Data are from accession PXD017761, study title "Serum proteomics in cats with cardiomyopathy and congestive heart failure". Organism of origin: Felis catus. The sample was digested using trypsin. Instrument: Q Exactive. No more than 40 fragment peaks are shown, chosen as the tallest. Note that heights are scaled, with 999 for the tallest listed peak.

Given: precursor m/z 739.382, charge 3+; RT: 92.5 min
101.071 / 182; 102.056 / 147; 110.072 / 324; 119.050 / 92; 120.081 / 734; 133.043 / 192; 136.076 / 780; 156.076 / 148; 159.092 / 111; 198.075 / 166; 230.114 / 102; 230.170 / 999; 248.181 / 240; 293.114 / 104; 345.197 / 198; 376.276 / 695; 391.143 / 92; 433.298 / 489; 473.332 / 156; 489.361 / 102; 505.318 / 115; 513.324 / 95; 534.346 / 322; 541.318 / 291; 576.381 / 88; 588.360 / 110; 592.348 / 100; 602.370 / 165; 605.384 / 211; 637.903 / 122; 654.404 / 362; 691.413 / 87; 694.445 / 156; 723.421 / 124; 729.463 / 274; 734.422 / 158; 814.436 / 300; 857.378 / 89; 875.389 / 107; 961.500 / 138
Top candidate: (tmt)-DPVLC(cam)FTQYEEATGK(tmt) (99%)
Mods: a TMT 6/10/11-plex tag on the N-terminus, carbamidomethylation on C5 and a TMT 6/10/11-plex tag on K15
Theoretical neutral mass: 2215.1237 Da
Matched intensity: 70%
From protein: Complement factor properdin (CFP, A0ABI7W0Q3)
Location: 29-43
Protein's organism: Felis catus
Precursor neutral mass: 2215.124 Da
Peptide ends: one end was not made by the enzyme
Order not shown by the fragments: P2-V3, T7-E10
Peak annotations:
y1 376.276
y2 433.298
y3 534.346
y4 605.384
y5 734.422
b1 345.197
b3 541.318
b4 654.404
b5 814.436
b6 961.500
y4-NH3 588.360
a3 513.324
internal-TQ 230.114
internal-YE 293.114
immonium Q 101.071
immonium E 102.056
immonium F 120.081
immonium C(cam) 133.043
immonium Y 136.076
whole tag 230.170